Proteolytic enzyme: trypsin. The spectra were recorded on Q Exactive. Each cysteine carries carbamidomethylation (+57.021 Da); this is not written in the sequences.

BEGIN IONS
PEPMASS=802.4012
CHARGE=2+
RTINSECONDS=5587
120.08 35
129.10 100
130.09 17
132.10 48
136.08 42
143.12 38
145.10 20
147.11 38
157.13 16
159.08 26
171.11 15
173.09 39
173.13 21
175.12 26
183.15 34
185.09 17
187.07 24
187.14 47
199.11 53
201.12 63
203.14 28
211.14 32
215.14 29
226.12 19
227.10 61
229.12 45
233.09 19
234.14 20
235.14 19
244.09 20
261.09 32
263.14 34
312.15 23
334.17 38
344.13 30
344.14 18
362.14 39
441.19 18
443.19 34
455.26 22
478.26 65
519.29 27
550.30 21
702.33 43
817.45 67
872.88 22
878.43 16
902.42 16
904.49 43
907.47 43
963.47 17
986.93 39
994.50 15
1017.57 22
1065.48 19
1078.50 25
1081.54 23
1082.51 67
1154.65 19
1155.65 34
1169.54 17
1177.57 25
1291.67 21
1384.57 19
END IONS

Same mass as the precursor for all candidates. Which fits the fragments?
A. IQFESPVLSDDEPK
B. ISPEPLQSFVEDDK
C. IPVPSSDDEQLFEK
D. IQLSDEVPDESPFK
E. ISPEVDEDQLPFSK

(E)
Matched b and y ions by option: 2 for A, 4 for B, 2 for C, 2 for D and 8 for E.

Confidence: 90%
Ions assigned: 147.11 y_1, 234.14 y_2, 478.26 y_4, 963.47 y_8, 1078.50 y_9, 1177.57 y_10, 702.33 y_12^2, 201.12 b_2, 129.10 y_1-H2O, 130.09 y_1-NH3, 173.13 a_2, 120.08 Imm-F